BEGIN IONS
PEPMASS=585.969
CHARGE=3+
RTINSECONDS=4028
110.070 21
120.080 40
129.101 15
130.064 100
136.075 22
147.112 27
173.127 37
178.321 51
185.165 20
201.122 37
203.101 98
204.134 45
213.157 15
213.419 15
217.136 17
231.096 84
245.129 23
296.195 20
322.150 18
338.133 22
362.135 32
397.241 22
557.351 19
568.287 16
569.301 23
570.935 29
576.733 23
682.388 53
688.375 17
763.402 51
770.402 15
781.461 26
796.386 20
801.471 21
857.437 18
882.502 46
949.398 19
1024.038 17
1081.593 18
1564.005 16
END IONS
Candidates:
  TEMLEAAQTVIDLHGK, possible, 50%
  TEMLEAAQTVIDIHGK, possible, 50%
Neutral mass: 1754.885 Da
Peaks accounted for (first sequence): immonium H (110.070), y1-H2O+ (129.101), y1+ (147.112), internal TV-CO (173.127), internal VI-CO (185.165), internal TV (201.122), a2+ (203.101), y2+ (204.134), internal VI (213.157), internal ML-CO (217.136), b2+ (231.096), internal ML (245.129), b3+ (362.135), y5+ (569.301), y6+ (682.388), y14++ (763.402), y7+ (781.461), b15-H2O++ (796.386), y8+ (882.502), y10+ (1081.593)

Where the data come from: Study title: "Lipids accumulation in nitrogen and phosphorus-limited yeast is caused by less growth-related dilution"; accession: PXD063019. Species in the dataset: Yarrowia lipolytica and Rhodotorula toruloides. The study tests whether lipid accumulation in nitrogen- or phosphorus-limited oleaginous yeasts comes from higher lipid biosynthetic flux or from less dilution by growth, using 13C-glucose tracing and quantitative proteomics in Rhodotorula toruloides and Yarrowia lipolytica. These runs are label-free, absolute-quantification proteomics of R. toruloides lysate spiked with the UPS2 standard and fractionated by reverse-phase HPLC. Sample details: strain: IFO0880; material: cells; method: label-free data-dependent acquisition, Orbitrap Fusion Lumos. Digest: trypsin. Fragmentation used: HCD.